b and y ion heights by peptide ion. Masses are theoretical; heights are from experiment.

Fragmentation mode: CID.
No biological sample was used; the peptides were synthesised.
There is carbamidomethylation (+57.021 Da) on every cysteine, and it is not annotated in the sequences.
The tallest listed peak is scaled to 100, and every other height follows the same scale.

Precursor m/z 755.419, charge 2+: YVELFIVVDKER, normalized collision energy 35
1346.77 | 1 "y11"
1335.72 | 7 "b11"
1247.70 | 32 "y10"
1206.68 | 1 "b10"
1118.66 | 28 "y9"
1078.58 | 6 "b9"
1005.57 | 100 "y8"
963.55 | 6 "b8"
864.49 | 13 "b7"
858.50 | 97 "y7"
765.42 | 9 "b6"
745.42 | 80 "y6"
673.89 | 14 "y11 2+"
668.36 | 1 "b11 2+"
652.33 | 20 "b5"
646.35 | 50 "y5"
624.35 | 62 "y10 2+"
559.83 | 20 "y9 2+"
547.28 | 29 "y4"
505.27 | 15 "b4"
503.29 | 9 "y8 2+"
432.26 | 42 "y3"
429.76 | 2 "y7 2+"
392.18 | 25 "b3"
373.21 | 1 "y6 2+"
304.16 | 4 "y2"
263.14 | 14 "b2"

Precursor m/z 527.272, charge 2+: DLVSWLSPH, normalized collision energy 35
898.47 | 2 "b8"
825.43 | 39 "y7"
801.41 | 15 "b7"
726.36 | 94 "y6"
714.38 | 100 "b6"
639.32 | 29 "y5"
601.30 | 14 "b5"
453.25 | 38 "y4"
415.22 | 13 "b4"
413.22 | 27 "y7 2+"
363.68 | 1 "y6 2+"
340.16 | 92 "y3"
328.19 | 33 "b3"
320.17 | 1 "y5 2+"
253.13 | 12 "y2"
229.12 | 37 "b2"
227.13 | 1 "y4 2+"
156.08 | 14 "y1"

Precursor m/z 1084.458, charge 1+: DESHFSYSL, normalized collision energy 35
969.43 | 12 "y8"
953.36 | 71 "b8"
866.33 | 100 "b7"
840.39 | 44 "y7"
753.36 | 21 "y6"
703.27 | 62 "b6"
616.30 | 88 "y5"
616.24 | 88 "b5"
469.23 | 29 "y4"
469.17 | 29 "b4"
382.20 | 1 "y3"
332.11 | 1 "b3"

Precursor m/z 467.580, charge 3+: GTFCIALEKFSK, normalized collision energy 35
1095.59 | 1 "y9"
1020.52 | 1 "b9"
935.56 | 1 "y8"
892.42 | 1 "b8"
822.47 | 1 "y7"
763.38 | 1 "b7"
751.43 | 1 "y6"
672.36 | 1 "y11 2+"
650.30 | 1 "b6"
638.35 | 1 "y5"
627.81 | 1 "b11 2+"
621.83 | 100 "y10 2+"
584.30 | 1 "b10 2+"
579.26 | 1 "b5"
548.30 | 21 "y9 2+"
510.76 | 1 "b9 2+"
509.31 | 1 "y4"
468.28 | 1 "y8 2+"
466.18 | 1 "b4"
411.74 | 3 "y7 2+"
381.21 | 1 "y3"
376.22 | 3 "y6 2+"
319.68 | 1 "y5 2+"
306.14 | 1 "b3"
255.16 | 1 "y4 2+"
234.14 | 1 "y2"
191.11 | 1 "y3 2+"
159.08 | 4 "b2"
147.11 | 1 "y1"

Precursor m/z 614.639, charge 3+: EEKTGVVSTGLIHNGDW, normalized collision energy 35
1214.66 | 1 "b12"
1198.59 | 1 "y11"
1101.58 | 1 "b11"
1099.52 | 2 "y10"
1012.48 | 2 "y9"
988.49 | 1 "b10"
931.47 | 1 "b9"
911.44 | 11 "y8"
854.42 | 6 "y7"
830.43 | 2 "b8"
819.41 | 100 "b16 2+"
792.41 | 3 "y15 2+"
761.90 | 8 "b15 2+"
743.39 | 5 "b7"
741.33 | 14 "y6"
733.39 | 2 "b14 2+"
728.36 | 1 "y14 2+"
676.36 | 14 "b13 2+"
649.33 | 1 "y12 2+"
644.33 | 2 "b6"
628.25 | 10 "y5"
599.80 | 3 "y11 2+"
551.29 | 12 "b11 2+"
550.26 | 7 "y10 2+"
545.26 | 1 "b5"
506.75 | 6 "y9 2+"
494.75 | 6 "b10 2+"
491.19 | 6 "y4"
488.24 | 1 "b4"
466.24 | 3 "b9 2+"
456.22 | 3 "y8 2+"
427.71 | 1 "y7 2+"
415.72 | 1 "b8 2+"
387.19 | 1 "b3"
377.15 | 1 "y3"
372.20 | 2 "b7 2+"
371.17 | 1 "y6 2+"
320.12 | 2 "y2"
273.13 | 1 "b5 2+"
259.09 | 1 "b2"
205.10 | 8 "y1"
194.10 | 1 "b3 2+"

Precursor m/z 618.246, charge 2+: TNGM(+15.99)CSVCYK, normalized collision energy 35
1089.38 | 12 "b9"
1020.39 | 100 "y8"
963.37 | 13 "y7"
926.32 | 6 "b8"
816.34 | 50 "y6"
766.29 | 10 "b7"
667.22 | 5 "b6"
656.31 | 34 "y5"
580.19 | 6 "b5"
569.28 | 34 "y4"
510.70 | 44 "y8 2+"
482.19 | 15 "y7 2+"
470.21 | 75 "y3"
420.15 | 10 "b4"
408.67 | 1 "y6 2+"
310.18 | 18 "y2"
273.12 | 2 "b3"
216.10 | 19 "b2"

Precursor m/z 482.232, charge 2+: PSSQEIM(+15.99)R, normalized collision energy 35
866.40 | 54 "y7"
789.34 | 15 "b7"
779.37 | 100 "y6"
692.34 | 22 "y5"
642.31 | 8 "b6"
564.28 | 41 "y4"
529.23 | 16 "b5"
435.24 | 39 "y3"
433.71 | 7 "y7 2+"
400.18 | 18 "b4"
390.19 | 9 "y6 2+"
322.15 | 17 "y2"
272.12 | 7 "b3"
185.09 | 26 "b2"
175.12 | 12 "y1"

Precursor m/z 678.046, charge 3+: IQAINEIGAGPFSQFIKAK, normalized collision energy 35
1363.77 | 1 "y13"
1250.69 | 1 "y12"
1211.64 | 1 "b12"
1193.67 | 1 "y11"
1122.63 | 1 "y10"
1065.61 | 1 "y9"
968.56 | 1 "y8"
967.52 | 1 "b10"
960.02 | 4 "y18 2+"
943.51 | 1 "b18 2+"
910.50 | 1 "b9"
907.99 | 1 "b17 2+"
895.99 | 100 "y17 2+"
860.48 | 17 "y16 2+"
839.46 | 1 "b8"
821.49 | 1 "y7"
803.93 | 16 "y15 2+"
782.44 | 1 "b7"
746.91 | 3 "y14 2+"
734.46 | 1 "y6"
682.39 | 1 "y13 2+"
669.36 | 2 "b6"
625.85 | 3 "y12 2+"
597.34 | 1 "y11 2+"
561.82 | 1 "y10 2+"
540.31 | 1 "b5"
533.31 | 1 "y9 2+"
459.33 | 1 "y4"
426.27 | 1 "b4"
411.25 | 1 "y7 2+"
346.24 | 1 "y3"
313.19 | 4 "b3"
242.15 | 6 "b2"
218.15 | 1 "y2"

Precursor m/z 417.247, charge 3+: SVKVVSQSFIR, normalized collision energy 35
962.53 | 1 "b9"
935.53 | 1 "y8"
836.46 | 1 "y7"
815.46 | 3 "b8"
737.39 | 1 "y6"
728.43 | 8 "b7"
650.36 | 6 "y5"
600.37 | 13 "b6"
581.85 | 3 "y10 2+"
538.31 | 3 "b10 2+"
532.32 | 100 "y9 2+"
522.30 | 92 "y4"
513.34 | 34 "b5"
481.77 | 7 "b9 2+"
468.27 | 5 "y8 2+"
435.27 | 48 "y3"
414.27 | 1 "b4"
408.23 | 24 "b8 2+"
369.20 | 24 "y6 2+"
364.72 | 26 "b7 2+"
325.68 | 15 "y5 2+"
315.20 | 3 "b3"
300.69 | 12 "b6 2+"
288.20 | 23 "y2"
261.66 | 15 "y4 2+"
257.17 | 4 "b5 2+"
218.14 | 5 "y3 2+"
207.64 | 3 "b4 2+"
187.11 | 34 "b2"
175.12 | 6 "y1"
158.10 | 1 "b3 2+"

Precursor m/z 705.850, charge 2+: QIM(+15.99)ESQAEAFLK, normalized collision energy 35
1282.63 | 1 "y11"
1264.59 | 8 "b11"
1169.55 | 47 "y10"
1151.50 | 12 "b10"
1022.52 | 63 "y9"
1004.44 | 13 "b9"
933.40 | 7 "b8"
893.47 | 89 "y8"
806.44 | 48 "y7"
804.36 | 4 "b7"
733.32 | 3 "b6"
678.38 | 100 "y6"
641.82 | 9 "y11 2+"
607.34 | 52 "y5"
605.26 | 5 "b5"
585.28 | 71 "y10 2+"
518.23 | 7 "b4"
511.76 | 1 "y9 2+"
478.30 | 84 "y4"
447.24 | 1 "y8 2+"
407.27 | 53 "y3"
389.19 | 5 "b3"
260.20 | 26 "y2"
242.15 | 10 "b2"

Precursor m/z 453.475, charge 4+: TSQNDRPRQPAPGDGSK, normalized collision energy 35
799.37 | 1 "b7"
789.37 | 1 "b15 2+"
760.86 | 1 "b14 2+"
747.87 | 1 "y14 2+"
728.36 | 1 "y8"
703.35 | 1 "b13 2+"
702.32 | 1 "b6"
690.85 | 1 "y13 2+"
674.84 | 1 "b12 2+"
633.34 | 1 "y12 2+"
631.30 | 1 "y7"
626.31 | 23 "b11 2+"
570.62 | 28 "y16 3+"
560.27 | 52 "y6"
555.60 | 1 "b16 3+"
555.29 | 1 "y11 2+"
546.22 | 1 "b5"
542.27 | 63 "b9 2+"
507.58 | 2 "b14 3+"
506.76 | 1 "y10 2+"
498.92 | 3 "y14 3+"
478.24 | 1 "b8 2+"
469.24 | 1 "b13 3+"
463.21 | 3 "y5"
460.90 | 1 "y13 3+"
431.19 | 1 "b4"
422.56 | 1 "y12 3+"
417.88 | 100 "b11 3+"
406.19 | 3 "y4"
394.20 | 7 "b10 3+"
370.53 | 1 "y11 3+"
364.68 | 1 "y8 2+"
361.85 | 3 "b9 3+"
351.66 | 1 "b6 2+"
338.18 | 1 "y10 3+"
319.16 | 1 "b8 3+"
317.15 | 1 "b3"
316.16 | 1 "y7 2+"
291.17 | 3 "y3"
280.64 | 14 "y6 2+"
234.14 | 1 "y2"
232.11 | 1 "y5 2+"
203.60 | 1 "y4 2+"
189.09 | 3 "b2"
147.11 | 1 "y1"
146.09 | 1 "y3 2+"

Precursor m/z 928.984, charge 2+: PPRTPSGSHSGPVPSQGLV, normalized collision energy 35
1569.78 | 1 "b16"
1506.75 | 3 "y16"
1441.72 | 1 "b15"
1405.71 | 10 "y15"
1354.69 | 1 "b14"
1308.65 | 2 "y14"
1257.63 | 100 "b13"
1221.62 | 5 "y13"
1164.60 | 3 "y12"
1158.57 | 2 "b12"
1077.57 | 8 "y11"
1061.51 | 11 "b11"
1004.49 | 9 "b10"
940.51 | 5 "y10"
917.46 | 17 "b9"
880.46 | 20 "y18 2+"
870.44 | 63 "b18 2+"
853.48 | 19 "y9"
831.93 | 19 "y17 2+"
813.90 | 14 "b17 2+"
796.46 | 12 "y8"
785.39 | 19 "b16 2+"
780.40 | 4 "b8"
753.88 | 2 "y16 2+"
721.36 | 5 "b15 2+"
703.36 | 4 "y15 2+"
699.40 | 3 "y7"
693.37 | 3 "b7"
677.85 | 1 "b14 2+"
636.35 | 3 "b6"
629.32 | 5 "b13 2+"
611.31 | 2 "y13 2+"
600.34 | 57 "y6"
579.79 | 1 "b12 2+"
549.31 | 1 "b5"
539.29 | 1 "y11 2+"
531.26 | 2 "b11 2+"
503.28 | 3 "y5"
452.26 | 4 "b4"
416.25 | 4 "y4"
351.21 | 6 "b3"